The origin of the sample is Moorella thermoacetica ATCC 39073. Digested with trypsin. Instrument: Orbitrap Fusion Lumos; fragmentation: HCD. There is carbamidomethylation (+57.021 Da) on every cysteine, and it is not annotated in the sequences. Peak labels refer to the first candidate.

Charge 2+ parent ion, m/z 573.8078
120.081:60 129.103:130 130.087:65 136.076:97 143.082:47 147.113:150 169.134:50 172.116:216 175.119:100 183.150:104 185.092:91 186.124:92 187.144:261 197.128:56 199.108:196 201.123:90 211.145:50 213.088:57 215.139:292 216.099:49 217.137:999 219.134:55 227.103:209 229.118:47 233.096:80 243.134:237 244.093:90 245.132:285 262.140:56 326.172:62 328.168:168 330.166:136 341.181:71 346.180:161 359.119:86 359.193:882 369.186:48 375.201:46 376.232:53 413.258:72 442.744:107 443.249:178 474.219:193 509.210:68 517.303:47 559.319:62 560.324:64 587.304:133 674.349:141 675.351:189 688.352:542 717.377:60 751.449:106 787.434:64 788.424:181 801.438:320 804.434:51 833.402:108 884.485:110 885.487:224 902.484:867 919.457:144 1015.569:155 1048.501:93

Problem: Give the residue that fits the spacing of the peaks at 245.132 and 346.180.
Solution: A gap of 101.048 fits threonine (T), residue mass 101.048.

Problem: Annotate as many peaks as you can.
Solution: 147.113 = y1 +K, 262.140 = y2 +D, 359.193 = y3 +P, 474.219 = y4 +D, 587.304 = y5 +I, 688.352 = y6 +T, 801.438 = y7 +I, 902.484 = y8 +T, 1015.569 = y9 +L, 245.132 = b2 +ML, 346.180 = b3 +T, 788.424 = b7, 129.103 = y1-H2O, 130.087 = y1-NH3, 341.181 = y3-H2O, 442.744 = y8-H2O^2, 328.168 = b3-H2O, 217.137 = a2, 185.092 = int DP-CO, 187.144 = int LT-CO, 197.128 = int LT-H2O, 201.123 = int ID-CO, 213.088 = int DP, 215.139 = int LT, 229.118 = int ID, 326.172 = int IDP, 330.166 = int TID, 443.249 = int ITID

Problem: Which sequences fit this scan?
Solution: {"MLTITIDPDK": "99%"}
Looks chimeric with: EMPLDAIAER, 2+, precursor 572.79. Ions: 175.119 = y1, 375.201 = y3, 559.319 = y5, 674.349 = y6, 787.434 = y7, 884.485 = y8